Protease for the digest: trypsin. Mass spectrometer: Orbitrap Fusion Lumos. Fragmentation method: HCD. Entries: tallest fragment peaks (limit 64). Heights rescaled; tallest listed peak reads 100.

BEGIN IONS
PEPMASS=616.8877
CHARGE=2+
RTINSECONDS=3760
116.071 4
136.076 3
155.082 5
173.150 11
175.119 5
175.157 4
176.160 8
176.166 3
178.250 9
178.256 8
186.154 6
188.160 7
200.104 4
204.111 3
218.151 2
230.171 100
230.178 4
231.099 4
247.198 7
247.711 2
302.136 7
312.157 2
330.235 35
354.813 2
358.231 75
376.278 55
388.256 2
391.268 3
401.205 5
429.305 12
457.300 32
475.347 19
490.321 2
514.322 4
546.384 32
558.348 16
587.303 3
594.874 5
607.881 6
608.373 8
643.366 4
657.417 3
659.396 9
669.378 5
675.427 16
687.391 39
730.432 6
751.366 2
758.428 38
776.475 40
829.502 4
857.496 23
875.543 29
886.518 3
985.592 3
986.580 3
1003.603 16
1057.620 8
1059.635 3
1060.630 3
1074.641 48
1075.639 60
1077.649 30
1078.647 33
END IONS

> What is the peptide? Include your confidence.
[TMT6plex]-QVTEAVK[TMT6plex]
Posterior probability: 0.99
Alternatives: none

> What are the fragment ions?
230.171 (tag ion), 231.099 (int(TE)), 302.136 (int(TEA)), 330.235 (a1), 358.231 (b1), 376.278 (y1), 401.205 (int(VTEA)), 429.305 (a2), 457.300 (b2), 475.347 (y2), 546.384 (y3), 558.348 (b3), 607.881 (parent-H2O(2+)), 608.373 (parent-NH3(2+)), 657.417 (y4-H2O), 659.396 (a4), 669.378 (b4-H2O), 675.427 (y4), 687.391 (b4), 730.432 (a5), 758.428 (b5), 776.475 (y5), 829.502 (a6), 857.496 (b6), 875.543 (y6)